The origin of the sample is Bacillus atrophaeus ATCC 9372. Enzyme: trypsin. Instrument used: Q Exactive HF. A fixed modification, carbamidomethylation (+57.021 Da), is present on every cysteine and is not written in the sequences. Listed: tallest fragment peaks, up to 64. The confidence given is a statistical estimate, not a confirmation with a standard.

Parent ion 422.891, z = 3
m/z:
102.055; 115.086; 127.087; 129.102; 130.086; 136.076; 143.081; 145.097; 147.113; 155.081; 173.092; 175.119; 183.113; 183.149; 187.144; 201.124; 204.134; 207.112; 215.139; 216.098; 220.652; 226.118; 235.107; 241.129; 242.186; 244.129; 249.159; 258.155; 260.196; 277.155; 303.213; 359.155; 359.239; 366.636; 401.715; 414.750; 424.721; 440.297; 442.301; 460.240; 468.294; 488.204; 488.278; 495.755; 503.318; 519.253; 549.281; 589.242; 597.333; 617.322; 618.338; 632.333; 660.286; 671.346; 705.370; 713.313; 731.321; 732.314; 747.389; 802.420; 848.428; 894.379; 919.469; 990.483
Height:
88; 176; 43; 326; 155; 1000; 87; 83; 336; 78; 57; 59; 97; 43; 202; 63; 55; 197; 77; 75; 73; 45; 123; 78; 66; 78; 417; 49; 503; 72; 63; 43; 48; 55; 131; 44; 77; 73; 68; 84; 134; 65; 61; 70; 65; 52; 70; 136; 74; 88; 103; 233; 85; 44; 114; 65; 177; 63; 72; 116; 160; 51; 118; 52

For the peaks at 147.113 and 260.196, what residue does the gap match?
For a gap of 113.083, the match is leucine or isoleucine (L/I), with residue mass 113.084.

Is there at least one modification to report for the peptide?
No, there is none to report.

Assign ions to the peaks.
imm Y 136.076 | y(2)+ 260.196 | a(2)+ 249.159 | y(1)+ 147.113 | y(1)-H2O+ 129.102 | internal-YA-CO 207.112 | internal-AA-CO 115.086 | y(7)+ 848.428 | y(1)-NH3+ 130.086 | internal-YA 235.107 | y(8)+ 919.469 | y(5)+ 618.338 | imm E 102.055 | internal-AA 143.081 | y(8)++ 460.240 | internal-AT-CO 145.097 | internal-DK 244.129 | internal-AT-H2O 155.081 | y(7)++ 424.721 | y(6)+ 747.389 | b(2)+ 277.155 | y(9)++ 495.755 | y(2)-H2O+ 242.186 | y(4)+ 503.318 | internal-AT 173.092 | internal-DKD 359.155

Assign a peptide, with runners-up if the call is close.
LYAATEDKDIK
Confidence in the match: 0.99

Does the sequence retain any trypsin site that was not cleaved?
No cut occurred after K8, so the count is 1.